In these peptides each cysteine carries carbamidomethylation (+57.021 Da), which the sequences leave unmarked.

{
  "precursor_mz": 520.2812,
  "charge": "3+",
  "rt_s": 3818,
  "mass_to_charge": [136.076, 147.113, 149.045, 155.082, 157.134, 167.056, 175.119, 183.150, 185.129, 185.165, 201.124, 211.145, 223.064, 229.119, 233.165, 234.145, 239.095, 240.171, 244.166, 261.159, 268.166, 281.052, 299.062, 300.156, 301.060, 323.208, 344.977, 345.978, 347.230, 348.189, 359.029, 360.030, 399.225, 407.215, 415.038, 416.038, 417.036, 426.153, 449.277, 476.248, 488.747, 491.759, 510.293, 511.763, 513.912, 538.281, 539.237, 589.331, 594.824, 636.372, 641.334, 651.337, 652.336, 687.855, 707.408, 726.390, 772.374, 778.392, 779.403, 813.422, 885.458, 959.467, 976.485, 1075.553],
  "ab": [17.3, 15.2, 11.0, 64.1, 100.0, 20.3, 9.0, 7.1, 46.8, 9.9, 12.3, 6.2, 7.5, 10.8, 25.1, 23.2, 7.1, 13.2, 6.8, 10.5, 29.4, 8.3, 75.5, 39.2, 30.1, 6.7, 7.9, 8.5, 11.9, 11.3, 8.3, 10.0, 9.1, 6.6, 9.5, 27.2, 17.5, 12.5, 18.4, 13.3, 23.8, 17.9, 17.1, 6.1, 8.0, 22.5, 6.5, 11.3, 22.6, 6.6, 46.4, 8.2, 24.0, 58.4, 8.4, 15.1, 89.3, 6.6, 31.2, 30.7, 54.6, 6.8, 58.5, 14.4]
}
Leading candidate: ALADLVYSHIQSNK
ID confidence: 99%
Alternatives: none in contention
Mods: none
Calculated mass: 1557.8151 Da
Mass error: +4.3 ppm
Backbone bonds with an ion: 12 of 13
Observed mass: 1557.822 Da
Residues whose order the peaks leave open: A1-L2
Peak assignments:
ion	m/z
y1	147.113
y2	261.159
y3	348.189
y4	476.248
y5	589.331
y6	726.390
y7	813.422
y7²⁺	407.215
y8	976.485
y8²⁺	488.747
y9	1075.553
y9²⁺	538.281
y10²⁺	594.824
y11²⁺	652.336
y12²⁺	687.855
b2	185.129
y8-NH3	959.467
b12-NH3²⁺	641.334
a2	157.134
DL-CO internal	201.124
DL internal	229.119
LAD internal	300.156
ADLV internal	399.225
imm. Y	136.076
Likely interfering peptide: GPLMMYISK (2+, m/z 520.27): b2 155.082, y2 234.145, b3 268.166, y3 347.230, y4 510.293, y6 772.374, y7 885.458

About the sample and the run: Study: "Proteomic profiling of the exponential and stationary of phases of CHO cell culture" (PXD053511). This one is from Cricetulus griseus. Sample details: strain: CHO-K1GS (non-antibody producing); material: cell pellet; medium: CD FortiCHO with 4 mM L-glutamine; treatment: cycloheximide before harvest; dose: 100 µg/ml for 5 min; time: 96 h (exponential phase). Cleavage enzyme: trypsin. Note that the data were acquired on Orbitrap Eclipse with HCD fragmentation.